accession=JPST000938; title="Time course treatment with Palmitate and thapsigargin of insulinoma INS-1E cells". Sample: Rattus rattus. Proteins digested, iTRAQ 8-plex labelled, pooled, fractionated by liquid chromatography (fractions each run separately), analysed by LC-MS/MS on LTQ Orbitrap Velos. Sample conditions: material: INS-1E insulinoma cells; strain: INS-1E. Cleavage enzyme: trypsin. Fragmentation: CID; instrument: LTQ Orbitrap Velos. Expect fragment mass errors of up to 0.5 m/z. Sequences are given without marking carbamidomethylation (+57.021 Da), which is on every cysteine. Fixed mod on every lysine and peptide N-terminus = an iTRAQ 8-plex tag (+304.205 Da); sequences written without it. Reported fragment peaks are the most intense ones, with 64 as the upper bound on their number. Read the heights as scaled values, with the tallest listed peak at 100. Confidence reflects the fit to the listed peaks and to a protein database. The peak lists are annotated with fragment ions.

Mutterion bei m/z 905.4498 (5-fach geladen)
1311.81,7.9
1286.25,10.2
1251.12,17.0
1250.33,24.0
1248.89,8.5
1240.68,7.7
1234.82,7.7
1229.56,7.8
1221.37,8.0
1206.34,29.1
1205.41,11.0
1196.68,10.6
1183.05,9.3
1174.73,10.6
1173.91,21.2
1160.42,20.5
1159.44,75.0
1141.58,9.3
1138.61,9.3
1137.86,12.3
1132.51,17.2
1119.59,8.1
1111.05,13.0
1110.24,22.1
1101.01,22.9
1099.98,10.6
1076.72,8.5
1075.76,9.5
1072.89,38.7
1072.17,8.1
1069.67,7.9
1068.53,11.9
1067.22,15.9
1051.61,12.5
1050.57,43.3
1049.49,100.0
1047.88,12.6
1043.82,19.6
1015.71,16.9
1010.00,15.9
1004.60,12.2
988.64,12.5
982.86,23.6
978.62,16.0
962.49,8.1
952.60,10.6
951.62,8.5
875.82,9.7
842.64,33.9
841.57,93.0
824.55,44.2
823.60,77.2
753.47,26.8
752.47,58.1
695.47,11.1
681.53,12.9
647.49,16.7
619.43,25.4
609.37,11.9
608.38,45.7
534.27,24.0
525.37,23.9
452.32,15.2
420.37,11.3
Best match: no reliable match